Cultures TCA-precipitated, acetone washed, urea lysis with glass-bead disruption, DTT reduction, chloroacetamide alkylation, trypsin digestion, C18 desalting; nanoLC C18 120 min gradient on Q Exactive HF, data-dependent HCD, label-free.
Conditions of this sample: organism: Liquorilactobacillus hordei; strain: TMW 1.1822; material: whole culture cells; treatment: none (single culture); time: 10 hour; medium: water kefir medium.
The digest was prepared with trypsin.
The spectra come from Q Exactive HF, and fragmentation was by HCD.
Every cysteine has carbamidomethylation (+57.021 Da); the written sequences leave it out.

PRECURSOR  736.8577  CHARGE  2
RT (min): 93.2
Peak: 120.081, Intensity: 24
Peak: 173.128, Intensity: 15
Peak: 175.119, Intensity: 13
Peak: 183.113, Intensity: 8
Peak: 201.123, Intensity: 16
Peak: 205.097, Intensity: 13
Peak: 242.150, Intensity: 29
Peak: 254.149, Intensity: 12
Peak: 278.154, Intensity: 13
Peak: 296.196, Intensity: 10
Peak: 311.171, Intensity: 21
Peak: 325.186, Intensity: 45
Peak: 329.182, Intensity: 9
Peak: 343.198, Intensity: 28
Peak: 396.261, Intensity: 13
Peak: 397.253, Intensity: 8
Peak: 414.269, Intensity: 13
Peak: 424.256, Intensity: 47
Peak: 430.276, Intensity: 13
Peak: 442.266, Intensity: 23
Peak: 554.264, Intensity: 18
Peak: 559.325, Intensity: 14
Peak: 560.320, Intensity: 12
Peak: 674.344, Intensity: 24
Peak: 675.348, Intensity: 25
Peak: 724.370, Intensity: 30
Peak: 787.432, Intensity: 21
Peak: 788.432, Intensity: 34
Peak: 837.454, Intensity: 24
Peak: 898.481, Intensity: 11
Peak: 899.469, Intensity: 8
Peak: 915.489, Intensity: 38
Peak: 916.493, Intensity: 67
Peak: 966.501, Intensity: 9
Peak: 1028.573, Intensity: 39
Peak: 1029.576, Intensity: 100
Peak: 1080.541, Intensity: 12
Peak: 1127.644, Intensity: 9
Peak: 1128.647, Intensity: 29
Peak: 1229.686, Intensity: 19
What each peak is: immonium F 120.081, b2 205.097, y2 278.154, y4 554.264, y6 724.370, y7 837.454, y8 966.501, y9 1080.541
Best hit: FGSTNEIGIFEMK, 0.99
Mods: none
Formula: C66H101N15O21S
From protein: DNA repair protein RadA (radA, A0A3Q8CJU8)
Organism: Liquorilactobacillus hordei